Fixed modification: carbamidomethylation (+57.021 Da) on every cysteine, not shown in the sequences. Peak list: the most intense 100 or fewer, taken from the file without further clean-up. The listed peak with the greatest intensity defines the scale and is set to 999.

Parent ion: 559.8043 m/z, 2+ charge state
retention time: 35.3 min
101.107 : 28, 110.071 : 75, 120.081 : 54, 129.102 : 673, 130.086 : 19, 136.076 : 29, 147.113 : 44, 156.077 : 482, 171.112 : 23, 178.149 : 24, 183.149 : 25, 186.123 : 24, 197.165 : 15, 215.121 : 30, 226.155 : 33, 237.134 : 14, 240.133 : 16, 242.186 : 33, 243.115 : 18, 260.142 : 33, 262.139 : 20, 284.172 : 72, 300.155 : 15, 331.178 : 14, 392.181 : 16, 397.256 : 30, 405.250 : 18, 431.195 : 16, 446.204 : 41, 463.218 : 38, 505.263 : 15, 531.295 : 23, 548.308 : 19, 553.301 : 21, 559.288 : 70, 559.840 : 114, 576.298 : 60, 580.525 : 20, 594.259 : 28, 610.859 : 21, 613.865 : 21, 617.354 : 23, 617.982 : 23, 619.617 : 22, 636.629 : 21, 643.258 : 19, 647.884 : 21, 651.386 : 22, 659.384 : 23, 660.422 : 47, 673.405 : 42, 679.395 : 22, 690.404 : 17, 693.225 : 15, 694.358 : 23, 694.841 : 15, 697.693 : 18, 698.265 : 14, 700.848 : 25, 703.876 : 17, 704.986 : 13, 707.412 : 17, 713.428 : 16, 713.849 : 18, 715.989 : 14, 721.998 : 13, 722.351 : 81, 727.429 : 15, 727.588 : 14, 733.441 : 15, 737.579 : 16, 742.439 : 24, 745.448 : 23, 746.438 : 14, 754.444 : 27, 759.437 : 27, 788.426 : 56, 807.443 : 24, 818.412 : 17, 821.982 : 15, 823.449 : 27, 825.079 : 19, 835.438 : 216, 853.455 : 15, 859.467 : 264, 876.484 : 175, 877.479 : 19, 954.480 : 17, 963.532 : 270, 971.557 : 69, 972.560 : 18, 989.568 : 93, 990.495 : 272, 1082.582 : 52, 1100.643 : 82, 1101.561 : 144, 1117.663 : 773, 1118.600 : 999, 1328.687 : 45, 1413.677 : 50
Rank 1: KMADIYLKH, 99%
Calculated monoisotopic mass: 1117.5954 Da
Precursor error: -1.2 ppm
Share of listed intensity explained: 43%
Bonds covered: 6 of 8
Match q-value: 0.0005
Observed mass: 1117.594 Da
Order not shown by the fragments: K1-M2, I5-Y6
Peak labels: 156.077 y1+, 284.172 y2+, 397.256 y3+, 673.405 y5+, 788.426 y6+, 859.467 y7+, 260.142 b2+, 331.178 b3+, 446.204 b4+, 722.351 b6+, 835.438 b7+, 963.532 b8+, 243.115 b2-NH3+, 818.412 b7-NH3+, 101.107 a1+, 694.358 a6+, 807.443 a7+, 1118.600 precursor+, 300.155 internal-ADI, 392.181 internal-DIY, 405.250 internal-YLK, 431.195 internal-MADI, 463.218 internal-ADIY, 505.263 internal-DIYL, 110.071 immonium H, 136.076 immonium Y

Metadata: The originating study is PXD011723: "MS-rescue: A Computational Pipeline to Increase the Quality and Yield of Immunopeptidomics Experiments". Sample organism: Homo sapiens. Recorded for this sample: strain: Jurkat; material: cells; health: T-cell acute lymphoblastic leukemia; treatment: lysis with Triton X-100; dose: 0.113% (w/v); detergent concentration: high relative to critical micelle concentration; extract: HLA class I immunoprecipitation (W6/32); fraction: pooled odd fractions. The samples were not digested with a protease. Mass spectrometer: Orbitrap Fusion Lumos.